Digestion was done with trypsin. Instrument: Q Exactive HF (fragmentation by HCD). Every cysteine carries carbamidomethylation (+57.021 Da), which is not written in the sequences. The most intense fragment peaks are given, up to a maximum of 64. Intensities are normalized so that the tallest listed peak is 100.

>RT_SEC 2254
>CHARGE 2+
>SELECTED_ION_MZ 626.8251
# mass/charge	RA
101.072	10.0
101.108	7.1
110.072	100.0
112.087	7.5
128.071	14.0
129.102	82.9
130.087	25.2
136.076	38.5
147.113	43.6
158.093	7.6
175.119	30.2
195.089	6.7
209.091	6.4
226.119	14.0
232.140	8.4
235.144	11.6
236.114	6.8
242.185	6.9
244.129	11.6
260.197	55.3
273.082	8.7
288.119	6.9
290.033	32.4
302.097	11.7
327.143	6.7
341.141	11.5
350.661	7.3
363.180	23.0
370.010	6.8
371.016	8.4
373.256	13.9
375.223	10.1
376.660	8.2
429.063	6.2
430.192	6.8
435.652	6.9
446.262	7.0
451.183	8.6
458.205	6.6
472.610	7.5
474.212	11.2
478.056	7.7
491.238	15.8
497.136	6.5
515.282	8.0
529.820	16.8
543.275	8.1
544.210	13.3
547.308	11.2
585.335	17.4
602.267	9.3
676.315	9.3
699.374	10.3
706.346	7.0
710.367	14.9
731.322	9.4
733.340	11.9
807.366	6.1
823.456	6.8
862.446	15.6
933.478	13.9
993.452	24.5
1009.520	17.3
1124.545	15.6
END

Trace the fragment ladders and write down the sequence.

Precursor m/z 626.8251, charge 2+, neutral mass 1251.636 Da.

y ions in order from the C-terminus, measured from water plus a proton (19.018):
y1 147.113: +128.095 = K
y2 260.197: +113.084 = L/I
y3 375.223: +115.026 = D
y4 446.262: +71.039 = A
y5 547.308: +101.046 = T
y6 710.367: +163.059 = Y
y7 823.456: +113.089 = L/I
y? 1009.520: +186.064 = a gap, perhaps W, or A + D, or E + G
y? 1124.545: +115.025 = D
What is left from the last y ion to MH+: 128.10 = K

b ladder, starting at 1.007 for a proton, read from the N-terminus:
b2 244.129: +243.122 = a gap, perhaps D + K, or R + S
b? 430.192: +186.063 = a gap, perhaps W, or A + D, or E + G
b? 543.275: +113.083 = L/I
b? 706.346: +163.071 = Y
b? 993.452: +287.106 = an open gap
How far from the last b ion to MH+ minus water? 241.18 = a gap, perhaps K + L/I

Combined: KD[186.063 Da]LYTADLK. These steps give only the mass of each gap. Read L as L or I.

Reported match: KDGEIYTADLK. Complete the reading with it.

GE weighs 186.064, for the gap of 186.063.
Peptide mass: 1251.635 Da (calculated).

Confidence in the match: very high
Labelled peaks: 101.108 -> a1, 129.102 -> y1-H2O, 130.087 -> y1-NH3, 136.076 -> imm Y, 147.113 -> y1, 226.119 -> b2-H2O, 242.185 -> y2-H2O, 244.129 -> b2, 260.197 -> y2, 288.119 -> TAD internal, 302.097 -> DGE internal, 375.223 -> y3, 430.192 -> b4, 446.262 -> y4, 451.183 -> YTAD internal, 515.282 -> a5, 543.275 -> b5, 547.308 -> y5, 706.346 -> b6, 710.367 -> y6, 823.456 -> y7, 993.452 -> b9, 1009.520 -> y9, 1124.545 -> y10